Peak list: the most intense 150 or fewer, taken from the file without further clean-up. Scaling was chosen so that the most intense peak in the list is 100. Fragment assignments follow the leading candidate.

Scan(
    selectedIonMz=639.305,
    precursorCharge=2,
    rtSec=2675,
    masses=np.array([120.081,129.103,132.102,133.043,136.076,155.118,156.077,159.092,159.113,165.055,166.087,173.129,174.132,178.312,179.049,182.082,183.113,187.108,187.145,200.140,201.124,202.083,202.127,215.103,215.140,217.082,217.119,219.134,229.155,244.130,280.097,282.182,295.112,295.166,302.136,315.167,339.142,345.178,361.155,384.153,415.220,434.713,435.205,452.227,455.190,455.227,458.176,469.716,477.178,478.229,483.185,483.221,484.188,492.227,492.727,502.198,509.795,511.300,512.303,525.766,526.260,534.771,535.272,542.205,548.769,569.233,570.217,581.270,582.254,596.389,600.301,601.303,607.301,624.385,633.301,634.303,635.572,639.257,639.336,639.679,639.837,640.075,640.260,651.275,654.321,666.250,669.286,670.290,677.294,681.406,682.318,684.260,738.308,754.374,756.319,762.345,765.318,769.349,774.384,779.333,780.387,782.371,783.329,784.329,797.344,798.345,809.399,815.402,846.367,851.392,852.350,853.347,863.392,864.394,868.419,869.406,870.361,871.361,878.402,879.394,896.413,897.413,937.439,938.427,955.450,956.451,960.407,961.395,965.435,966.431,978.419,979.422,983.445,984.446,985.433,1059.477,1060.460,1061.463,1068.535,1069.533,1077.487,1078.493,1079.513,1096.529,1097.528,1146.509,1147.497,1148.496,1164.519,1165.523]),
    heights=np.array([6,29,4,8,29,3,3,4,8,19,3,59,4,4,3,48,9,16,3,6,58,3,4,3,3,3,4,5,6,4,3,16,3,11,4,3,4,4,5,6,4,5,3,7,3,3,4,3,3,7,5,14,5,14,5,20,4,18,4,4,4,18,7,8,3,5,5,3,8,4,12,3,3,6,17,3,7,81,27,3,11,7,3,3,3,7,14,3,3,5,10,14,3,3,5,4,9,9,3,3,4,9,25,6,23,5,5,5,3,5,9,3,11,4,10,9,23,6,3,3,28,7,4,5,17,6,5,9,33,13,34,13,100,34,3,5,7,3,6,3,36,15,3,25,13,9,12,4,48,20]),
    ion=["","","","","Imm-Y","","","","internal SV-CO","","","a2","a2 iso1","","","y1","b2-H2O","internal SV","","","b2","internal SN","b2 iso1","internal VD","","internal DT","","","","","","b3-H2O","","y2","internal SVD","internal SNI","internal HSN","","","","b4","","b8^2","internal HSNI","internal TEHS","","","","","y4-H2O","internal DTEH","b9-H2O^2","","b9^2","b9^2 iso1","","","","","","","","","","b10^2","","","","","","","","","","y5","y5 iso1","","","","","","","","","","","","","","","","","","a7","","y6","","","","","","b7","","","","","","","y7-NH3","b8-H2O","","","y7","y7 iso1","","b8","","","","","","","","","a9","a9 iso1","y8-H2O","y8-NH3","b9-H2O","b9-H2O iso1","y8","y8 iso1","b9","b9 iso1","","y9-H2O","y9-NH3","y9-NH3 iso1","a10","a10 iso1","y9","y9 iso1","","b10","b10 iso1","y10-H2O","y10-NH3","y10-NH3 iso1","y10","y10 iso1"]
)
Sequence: ISVDTEHSNIY
Estimated probability: 0.99
Mods: none; Share of listed intensity explained: 55%; Bonds covered: 10 of 10; From protein: Ceruloplasmin (CP, P00450); Species: Homo sapiens

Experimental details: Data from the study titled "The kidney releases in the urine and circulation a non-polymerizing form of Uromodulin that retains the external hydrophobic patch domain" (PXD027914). The origin of the sample is Homo sapiens. Sample details: method: Orbitrap Fusion Lumos, chymotrypsin digest, EThcD. Cleaved with chymotrypsin. Note that fragmentation was by HCD.